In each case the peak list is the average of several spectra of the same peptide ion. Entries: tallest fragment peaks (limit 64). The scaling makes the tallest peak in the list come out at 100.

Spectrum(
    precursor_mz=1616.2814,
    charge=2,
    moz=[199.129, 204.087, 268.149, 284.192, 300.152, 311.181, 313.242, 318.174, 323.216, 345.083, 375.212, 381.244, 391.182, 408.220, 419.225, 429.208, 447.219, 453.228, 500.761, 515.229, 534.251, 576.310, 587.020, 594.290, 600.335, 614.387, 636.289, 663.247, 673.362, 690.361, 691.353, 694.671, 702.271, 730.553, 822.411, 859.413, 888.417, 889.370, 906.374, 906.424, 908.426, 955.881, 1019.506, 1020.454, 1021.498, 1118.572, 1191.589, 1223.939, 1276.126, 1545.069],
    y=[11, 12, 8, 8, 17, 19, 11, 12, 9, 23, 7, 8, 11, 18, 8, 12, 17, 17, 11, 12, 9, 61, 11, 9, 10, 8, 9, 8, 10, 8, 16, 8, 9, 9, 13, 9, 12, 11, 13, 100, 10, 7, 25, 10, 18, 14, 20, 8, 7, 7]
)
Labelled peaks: 408.220: y3 +NFK, 576.310: y5 +PA, 690.361: y6 +N, 1191.589: y11, 1276.126: y24²⁺, 300.152: b3 +EGL, 447.219: b4 +F, 594.290: b5 +F, 906.424: b9, 1019.506: b10 +L, 1118.572: b11 +V, 429.208: b4-H2O, 888.417: b9-H2O, 419.225: a4, 284.192: ALV internal, 318.174: GLF internal, 381.244: PALV internal
Rank 1: EGLFFSGPALVFEGEESMITAISENPANFK
Conf.: probable
PTMs: none; Chemical formula: C147H219N33O47S; Share of listed intensity explained: 49%; Backbone bonds with an ion: 11 of 29

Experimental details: Sample organism: Zea mays. Acquired with CID fragmentation.